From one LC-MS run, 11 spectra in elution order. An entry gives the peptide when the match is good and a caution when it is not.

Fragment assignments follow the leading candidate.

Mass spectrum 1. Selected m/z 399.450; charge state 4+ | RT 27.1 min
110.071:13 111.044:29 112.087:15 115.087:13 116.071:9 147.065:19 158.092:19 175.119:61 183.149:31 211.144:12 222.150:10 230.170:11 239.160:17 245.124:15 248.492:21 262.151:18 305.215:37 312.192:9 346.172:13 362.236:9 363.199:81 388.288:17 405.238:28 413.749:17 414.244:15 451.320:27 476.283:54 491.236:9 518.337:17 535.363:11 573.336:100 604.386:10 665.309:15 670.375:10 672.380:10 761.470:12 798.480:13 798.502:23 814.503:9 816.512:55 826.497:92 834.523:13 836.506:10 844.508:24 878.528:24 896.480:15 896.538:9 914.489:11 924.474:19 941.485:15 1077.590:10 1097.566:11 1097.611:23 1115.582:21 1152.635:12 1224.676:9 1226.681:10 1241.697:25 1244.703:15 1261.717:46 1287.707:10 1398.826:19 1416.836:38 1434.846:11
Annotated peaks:
175.12 y1+ +R
262.15 y2+ +S
363.20 y3+ +T
476.28 y4+ +L
573.34 y5+ +P
362.24 b1+ +[+304.2071]-G
518.34 b2+ +R
158.09 y1-NH3+
245.12 y2-NH3+
346.17 y3-NH3+
924.47 b5-H3PO4+
312.19 PLT internal
112.09 imm. R-NH3
305.22 intact tag
Match: [+304.2071]-GRS[+79.9663]RT[+79.9663]PLTSR (99%)

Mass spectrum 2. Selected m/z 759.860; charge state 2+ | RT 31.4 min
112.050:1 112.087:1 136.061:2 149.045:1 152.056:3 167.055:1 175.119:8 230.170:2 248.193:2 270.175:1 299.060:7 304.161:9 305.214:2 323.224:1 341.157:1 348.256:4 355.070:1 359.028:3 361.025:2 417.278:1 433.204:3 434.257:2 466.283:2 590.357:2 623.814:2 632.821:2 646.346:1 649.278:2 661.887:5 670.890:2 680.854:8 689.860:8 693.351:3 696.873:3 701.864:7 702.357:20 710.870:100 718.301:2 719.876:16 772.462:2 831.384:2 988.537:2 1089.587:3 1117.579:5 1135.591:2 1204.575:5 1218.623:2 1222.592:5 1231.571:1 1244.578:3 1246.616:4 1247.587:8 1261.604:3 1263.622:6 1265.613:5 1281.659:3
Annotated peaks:
175.12 y1+ +R
304.16 y2+ +E
433.20 y3+ +E
649.28 y5+ +SE
434.26 b1+ +[+304.2071]-E
590.36 b2+ +R
718.30 y6-H3PO4+
831.38 y7-H3PO4+
772.46 b4-H3PO4+
988.54 b6-H3PO4+
1117.58 b7-H3PO4+
1246.62 b8-H3PO4+
623.81 b8-H3PO4++
710.87 p-H3PO4++
112.09 imm. R-NH3
305.21 intact tag
Match: [+304.2071]-ERIS[+79.9663]SEEER (95%)

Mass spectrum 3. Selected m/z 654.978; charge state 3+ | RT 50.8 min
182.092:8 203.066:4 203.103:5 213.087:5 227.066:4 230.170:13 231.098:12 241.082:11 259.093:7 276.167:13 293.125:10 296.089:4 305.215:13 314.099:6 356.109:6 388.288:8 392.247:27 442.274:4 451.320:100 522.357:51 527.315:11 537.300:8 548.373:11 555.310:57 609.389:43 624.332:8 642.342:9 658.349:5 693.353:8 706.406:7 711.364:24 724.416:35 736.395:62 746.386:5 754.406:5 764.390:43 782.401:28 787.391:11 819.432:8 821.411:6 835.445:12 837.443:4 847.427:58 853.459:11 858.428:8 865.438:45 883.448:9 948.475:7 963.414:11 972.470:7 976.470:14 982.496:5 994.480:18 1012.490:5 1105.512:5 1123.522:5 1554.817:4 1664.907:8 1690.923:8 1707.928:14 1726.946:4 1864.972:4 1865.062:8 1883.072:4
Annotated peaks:
451.32 y1+ +K[+304.2071]
522.36 y2+ +A
609.39 y3+ +S
724.42 y4+ +D
853.46 y5+ +E
982.50 y6+ +E
392.25 b1+ +[+304.2071]-S
555.31 b2+ +Y
642.34 b3+ +S
706.41 y4-H2O+
835.45 y5-H2O+
537.30 b2-H2O+
624.33 b3-H2O+
711.36 b4-H3PO4+
782.40 b5-H3PO4+
883.45 b6-H3PO4+
963.41 b6-H2O+
1012.49 b7-H3PO4+
527.32 a2+
203.07 DS internal
203.10 TE-CO internal
213.09 TE-H2O internal
231.10 TE internal
241.08 EE-H2O internal
259.09 EE internal
305.22 intact tag
Match: [+304.2071]-SYSS[+79.9663]ATEEDSAK[+304.2071] (95%)

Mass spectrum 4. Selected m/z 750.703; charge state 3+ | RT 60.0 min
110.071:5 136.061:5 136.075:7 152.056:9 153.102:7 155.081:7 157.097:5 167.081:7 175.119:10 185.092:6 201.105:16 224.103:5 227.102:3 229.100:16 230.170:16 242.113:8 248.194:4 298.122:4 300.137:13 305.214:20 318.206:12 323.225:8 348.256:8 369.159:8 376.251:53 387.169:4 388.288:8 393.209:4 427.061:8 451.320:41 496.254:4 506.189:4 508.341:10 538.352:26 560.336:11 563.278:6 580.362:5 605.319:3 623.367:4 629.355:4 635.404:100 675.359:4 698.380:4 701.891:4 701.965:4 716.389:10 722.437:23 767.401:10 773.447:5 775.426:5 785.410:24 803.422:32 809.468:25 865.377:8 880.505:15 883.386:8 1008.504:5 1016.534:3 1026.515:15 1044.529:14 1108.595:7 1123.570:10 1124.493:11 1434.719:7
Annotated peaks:
451.32 y1+ +K[+304.2071]
538.35 y2+ +S
635.40 y3+ +P
318.21 y3++
722.44 y4+ +S
809.47 y5+ +S
880.51 y6+ +A
1108.60 y8+ +PM
675.36 y11++ +PGS
376.25 b1+ +[+304.2071]-A
560.34 b3+ +PS
629.36 b4-H3PO4+
716.39 b5-H3PO4+
803.42 b6-H3PO4+
883.39 b6-H2O+
1044.53 b9-H3PO4+
1124.49 b9-H2O+
348.26 a1+
155.08 PG internal
157.10 PS-CO internal
167.08 PS-H2O internal
185.09 PS internal
201.11 PM-CO internal
224.10 SPG-H2O internal
229.10 PM internal
242.11 SPG internal
300.14 PMA internal
387.17 SPMA internal
305.21 intact tag
Match: [+304.2071]-APSS[+79.9663]SSPGSPMASSPSK[+304.2071] (40%) or [+304.2071]-APSSSS[+79.9663]PGSPMASSPSK[+304.2071] (35%) or [+304.2071]-APSSS[+79.9663]SPGSPMASSPSK[+304.2071] (20%)
Positional isomers that this scan does not fully resolve.

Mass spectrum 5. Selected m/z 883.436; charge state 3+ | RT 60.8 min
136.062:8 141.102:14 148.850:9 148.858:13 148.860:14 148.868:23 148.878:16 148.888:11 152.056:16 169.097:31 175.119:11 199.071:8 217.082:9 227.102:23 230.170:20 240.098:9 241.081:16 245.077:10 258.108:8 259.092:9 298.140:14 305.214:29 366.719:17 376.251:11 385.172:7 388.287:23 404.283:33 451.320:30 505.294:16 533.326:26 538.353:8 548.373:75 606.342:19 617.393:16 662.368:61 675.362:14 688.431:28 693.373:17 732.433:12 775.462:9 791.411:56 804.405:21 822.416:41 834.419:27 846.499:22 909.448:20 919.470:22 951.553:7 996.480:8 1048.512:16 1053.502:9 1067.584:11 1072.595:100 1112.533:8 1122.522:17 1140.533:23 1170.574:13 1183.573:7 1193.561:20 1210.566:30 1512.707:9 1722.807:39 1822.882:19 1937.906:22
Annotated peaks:
451.32 y1+ +K[+304.2071]
548.37 y2+ +P
1170.57 y8+
376.25 b1+ +[+304.2071]-A
505.29 b2+ +E
606.34 b3+ +T
693.37 b4+ +S
822.42 b5+ +E
909.45 b6+ +S
996.48 b7+ +S
1053.50 b8+ +G
1140.53 b9+ +S
617.39 y3-H3PO4+
688.43 y4-H3PO4+
775.46 y5-H3PO4+
846.50 y6-H3PO4+
1072.60 y8-H3PO4+
1937.91 y17-H2O+
675.36 b4-H2O+
804.41 b5-H2O+
1122.52 b9-H2O+
1193.56 b10-H2O+
1112.53 a9+
141.10 AP-CO internal
169.10 AP internal
199.07 SE-H2O internal
217.08 SE internal
227.10 PE internal
298.14 PEA internal
385.17 PEAS internal
305.21 intact tag
Match: [+304.2071]-AETSESSGSAPAVPEASAS[+79.9663]PK[+304.2071] (99%)

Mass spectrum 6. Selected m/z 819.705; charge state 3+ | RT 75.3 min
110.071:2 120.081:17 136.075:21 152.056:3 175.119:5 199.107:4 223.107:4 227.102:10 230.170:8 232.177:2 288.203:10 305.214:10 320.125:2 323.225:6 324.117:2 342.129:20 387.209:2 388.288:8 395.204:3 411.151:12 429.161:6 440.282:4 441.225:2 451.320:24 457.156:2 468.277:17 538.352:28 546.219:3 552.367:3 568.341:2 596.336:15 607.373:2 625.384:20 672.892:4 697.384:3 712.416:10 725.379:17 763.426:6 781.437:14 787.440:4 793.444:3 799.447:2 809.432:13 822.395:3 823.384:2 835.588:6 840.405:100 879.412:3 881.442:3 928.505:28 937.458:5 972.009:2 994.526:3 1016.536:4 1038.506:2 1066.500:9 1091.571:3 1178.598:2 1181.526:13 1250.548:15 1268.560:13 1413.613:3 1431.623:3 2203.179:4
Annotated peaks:
451.32 y1+ +K[+304.2071]
538.35 y2+ +S
625.38 y3+ +S
712.42 y4+ +S
879.41 y5+ +S[+79.9663]
468.28 b1+ +[+304.2071]-Y
596.34 b2+ +Q
725.38 b3+ +E
840.41 b4+ +D
937.46 b5+ +P
1066.50 b6+ +E
1181.53 b7+ +D
1268.56 b8+ +S
1431.62 b9+ +Y
607.37 y3-H2O+
781.44 y5-H3PO4+
928.51 y6-H3PO4+
1091.57 y7-H3PO4+
1178.60 y8-H3PO4+
822.40 b4-H2O+
823.38 b4-NH3+
1250.55 b8-H2O+
1413.61 b9-H2O+
440.28 a1+
568.34 a2+
697.38 a3+
1038.51 a6+
199.11 PE-CO internal
227.10 PE internal
324.12 EDP-H2O internal
342.13 EDP internal
429.16 PEDS internal
457.16 DPED internal
120.08 imm. F
136.08 imm. Y
305.21 intact tag
Match: [+304.2071]-YQEDPEDSYFS[+79.9663]SSSK[+304.2071] (98%)

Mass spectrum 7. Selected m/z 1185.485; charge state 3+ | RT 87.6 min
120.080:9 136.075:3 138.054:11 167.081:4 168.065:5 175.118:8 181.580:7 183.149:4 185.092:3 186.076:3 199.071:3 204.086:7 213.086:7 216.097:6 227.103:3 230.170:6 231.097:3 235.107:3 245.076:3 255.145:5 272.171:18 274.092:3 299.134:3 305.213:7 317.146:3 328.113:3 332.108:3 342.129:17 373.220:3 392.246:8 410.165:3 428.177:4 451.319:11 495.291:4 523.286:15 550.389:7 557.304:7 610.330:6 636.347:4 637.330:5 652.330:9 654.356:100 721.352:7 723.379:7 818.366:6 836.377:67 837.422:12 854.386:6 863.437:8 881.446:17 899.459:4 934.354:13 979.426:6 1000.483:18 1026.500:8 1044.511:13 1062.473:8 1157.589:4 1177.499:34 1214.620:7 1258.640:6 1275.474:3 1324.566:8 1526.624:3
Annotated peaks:
175.12 y1+ +R
272.17 y2+ +P
373.22 y3+ +T
557.30 y5+ +PS
654.36 y6+ +P
979.43 y9+ +GTS[+79.9663]
392.25 b1+ +[+304.2071]-S
523.29 b2+ +M
652.33 b3+ +E
934.35 b5+ +S[+79.9663]D
1275.47 b8+ +PED
255.15 y2-NH3+
636.35 y6-H2O+
637.33 y6-NH3+
723.38 y7-H3PO4+
881.45 y9-H3PO4+
1044.51 y10-H3PO4+
1157.59 y11-H3PO4+
1258.64 y12-H3PO4+
721.35 b4-H3PO4+
836.38 b5-H3PO4+
1062.47 b7-H3PO4+
1177.50 b8-H3PO4+
1324.57 b9-H3PO4+
1526.62 b11-H3PO4+
495.29 a2+
167.08 PS-H2O internal
185.09 PS internal
213.09 DP internal
216.10 TN internal
227.10 PE internal
231.10 ET internal
235.11 FS internal
245.08 ED internal
299.13 TNT-H2O internal
317.15 TNT internal
332.11 SDE internal
342.13 DPE internal
120.08 imm. F
136.08 imm. Y
305.21 intact tag
Match: [+304.2071]-SMES[+79.9663]DPEDFSDETNTETLYGTS[+79.9663]PPSTPR (98%)

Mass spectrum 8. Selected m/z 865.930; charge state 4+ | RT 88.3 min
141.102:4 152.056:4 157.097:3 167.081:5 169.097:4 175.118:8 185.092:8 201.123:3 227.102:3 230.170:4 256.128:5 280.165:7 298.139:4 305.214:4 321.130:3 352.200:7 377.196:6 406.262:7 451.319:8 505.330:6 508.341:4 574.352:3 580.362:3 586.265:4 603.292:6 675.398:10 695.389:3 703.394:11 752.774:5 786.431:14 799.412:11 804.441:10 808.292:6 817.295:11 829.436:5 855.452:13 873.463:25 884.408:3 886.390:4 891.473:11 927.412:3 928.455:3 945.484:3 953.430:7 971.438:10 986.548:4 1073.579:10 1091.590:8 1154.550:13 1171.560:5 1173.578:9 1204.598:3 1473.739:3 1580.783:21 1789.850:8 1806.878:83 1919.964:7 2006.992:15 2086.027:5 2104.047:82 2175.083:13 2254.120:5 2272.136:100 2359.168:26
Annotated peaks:
175.12 y1+ +R
377.20 y3+ +AM
603.29 y5+ +PE
799.41 y7+ +PV
928.46 y8+ +E
1154.55 y10+ +PE
1580.78 y14+
1806.88 y16+ +PE
1919.96 y17+ +L
2006.99 y18+ +S
2104.05 y19+ +P
2175.08 y20+ +A
2272.14 y21+ +P
2359.17 y22+ +S
406.26 b1+ +[+304.2071]-T
505.33 b2+ +V
586.27 y5-NH3+
1789.85 y16-NH3+
2086.03 y19-H2O+
2254.12 y21-H2O+
574.35 b3-H3PO4+
703.39 b4-H3PO4+
804.44 b5-H3PO4+
884.41 b5-H2O+
891.47 b6-H3PO4+
971.44 b6-H2O+
1091.59 b8-H3PO4+
1171.56 b8-H2O+
141.10 PA-CO internal
157.10 SP-CO internal
167.08 SP-H2O internal
169.10 PA internal
185.09 SP internal
201.12 SL internal
227.10 PE internal
256.13 SPA internal
298.14 PEA internal
305.21 intact tag
Match: [+304.2071]-TVS[+79.9663]ETSLSPAPSLPEAAQRPEEPVPEAMR (98%)

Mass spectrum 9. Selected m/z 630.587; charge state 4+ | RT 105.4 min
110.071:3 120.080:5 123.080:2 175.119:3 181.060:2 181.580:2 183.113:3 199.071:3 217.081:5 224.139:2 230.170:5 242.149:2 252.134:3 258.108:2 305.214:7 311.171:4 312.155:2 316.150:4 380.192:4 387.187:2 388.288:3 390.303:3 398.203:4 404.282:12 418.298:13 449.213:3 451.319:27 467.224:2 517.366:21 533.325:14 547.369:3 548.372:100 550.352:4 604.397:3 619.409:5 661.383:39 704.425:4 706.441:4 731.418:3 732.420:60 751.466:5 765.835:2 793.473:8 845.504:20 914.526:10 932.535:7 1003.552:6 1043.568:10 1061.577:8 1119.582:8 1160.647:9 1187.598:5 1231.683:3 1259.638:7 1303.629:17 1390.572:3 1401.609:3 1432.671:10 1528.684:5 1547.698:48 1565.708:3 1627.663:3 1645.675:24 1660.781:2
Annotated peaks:
451.32 y1+ +K[+304.2071]
548.37 y2+ +P
619.41 y3+ +A
706.44 y4+ +S
793.47 y5+ +S
404.28 b1+ +[+304.2071]-V
533.33 b2+ +E
661.38 b3+ +Q
732.42 b4+ +A
845.50 b5+ +L
932.54 b6+ +S
1061.58 b7+ +E
1160.65 b8+ +V
1231.68 b9+ +A
914.53 b6-H2O+
1043.57 b7-H2O+
704.43 a4+
199.07 SE-H2O internal
217.08 SE internal
242.15 LQ internal
258.11 EQ internal
316.15 SEV internal
387.19 SEVA internal
305.21 intact tag
Match: [+304.2071]-VEQALSEVASS[+79.9663]LQSSAPK[+304.2071] (55%) or [+304.2071]-VEQALSEVAS[+79.9663]SLQSSAPK[+304.2071] (45%)
Positional isomers that this scan does not fully resolve.

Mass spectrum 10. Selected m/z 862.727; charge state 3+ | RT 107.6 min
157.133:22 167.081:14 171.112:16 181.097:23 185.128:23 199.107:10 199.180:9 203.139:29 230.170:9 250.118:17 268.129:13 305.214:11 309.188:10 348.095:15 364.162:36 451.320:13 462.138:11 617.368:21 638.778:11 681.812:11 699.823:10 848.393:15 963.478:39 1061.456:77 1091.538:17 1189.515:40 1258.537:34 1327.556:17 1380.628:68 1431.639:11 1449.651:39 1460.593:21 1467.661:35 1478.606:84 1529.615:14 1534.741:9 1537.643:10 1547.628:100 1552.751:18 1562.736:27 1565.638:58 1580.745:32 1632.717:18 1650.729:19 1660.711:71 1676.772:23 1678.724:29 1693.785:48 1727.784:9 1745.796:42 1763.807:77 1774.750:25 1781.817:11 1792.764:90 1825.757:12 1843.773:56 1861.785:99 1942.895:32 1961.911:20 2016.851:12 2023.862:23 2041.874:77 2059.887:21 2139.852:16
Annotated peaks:
203.14 y2+ +AL
1061.46 b7+
1189.52 b8+ +Q
638.78 b9++ +S
1478.61 b11+ +SD
1565.64 b12+ +S
1678.72 b13+ +L
1792.76 b14+ +N
185.13 y2-H2O+
617.37 b3-H3PO4+
309.19 b3-H3PO4++
963.48 b7-H3PO4+
1091.54 b8-H3PO4+
1258.54 b9-H2O+
1380.63 b11-H3PO4+
1460.59 b11-H2O+
1467.66 b12-H3PO4+
1547.63 b12-H2O+
1580.75 b13-H3PO4+
1660.71 b13-H2O+
1774.75 b14-H2O+
1861.79 b15-H3PO4+
2059.89 b17-H3PO4+
2139.85 b17-H2O+
1537.64 a12+
1650.73 a13+
171.11 PT-CO internal
181.10 PT-H2O internal
199.11 PT internal
305.21 intact tag
Match: [+304.2071]-RSS[+79.9663]SSGDQSSDSLNS[+79.9663]PTLLAL (35%) or [+304.2071]-RS[+79.9663]SSSGDQSSDSLNS[+79.9663]PTLLAL (25%) or [+304.2071]-RSSSS[+79.9663]GDQSSDSLNS[+79.9663]PTLLAL (20%) or [+304.2071]-RSSS[+79.9663]SGDQSSDSLNS[+79.9663]PTLLAL (10%)
Positional isomers that this scan does not fully resolve.

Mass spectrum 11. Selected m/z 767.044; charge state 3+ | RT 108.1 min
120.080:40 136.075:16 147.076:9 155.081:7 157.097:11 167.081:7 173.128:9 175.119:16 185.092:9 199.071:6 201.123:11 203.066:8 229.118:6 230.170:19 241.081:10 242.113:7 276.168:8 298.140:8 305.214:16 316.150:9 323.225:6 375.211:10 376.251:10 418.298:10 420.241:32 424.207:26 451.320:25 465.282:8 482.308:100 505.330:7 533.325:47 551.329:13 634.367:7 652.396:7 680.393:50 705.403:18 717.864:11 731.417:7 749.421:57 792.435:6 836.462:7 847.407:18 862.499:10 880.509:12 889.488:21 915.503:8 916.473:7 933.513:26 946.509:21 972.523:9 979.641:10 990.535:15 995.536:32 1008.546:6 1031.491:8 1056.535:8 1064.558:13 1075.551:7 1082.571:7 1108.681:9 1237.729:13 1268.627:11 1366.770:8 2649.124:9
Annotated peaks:
175.12 y1+ +R
482.31 y4+ +PPL
847.41 y7+ +PTS[+79.9663]
424.21 y7++
1031.49 y9+ +PS
420.24 b1+ +[+304.2071]-D
533.33 b2+ +L
680.39 b3+ +F
880.51 b5+ +SL
995.54 b6+ +D
1082.57 b7+ +S
1268.63 b9+ +EG
465.28 y4-NH3+
551.33 y5-H3PO4+
276.17 y5-H3PO4++
316.15 y5-H2O++
836.46 y8-H3PO4+
933.51 y9-H3PO4+
990.54 y10-H3PO4+
717.86 y14-H3PO4++
749.42 b4-H2O+
862.50 b5-H2O+
1064.56 b7-H2O+
505.33 a2+
652.40 a3+
155.08 GP internal
157.10 PS-CO internal
167.08 PS-H2O internal
173.13 SL-CO internal
185.09 PS internal
201.12 SL internal
203.07 DS internal
229.12 LD internal
242.11 GPS internal
120.08 imm. F
305.21 intact tag
Match: [+304.2071]-DLFSLDSEGPSPTS[+79.9663]PPLR (99%)

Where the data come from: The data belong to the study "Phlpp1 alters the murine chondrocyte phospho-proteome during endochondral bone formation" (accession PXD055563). The sample was taken from Mus musculus. The sample: material: chondrocytes; extract: phosphopeptide enriched (Fe-NTA); fraction: 10. Protease used: trypsin. MS/MS acquired on Orbitrap Fusion Lumos.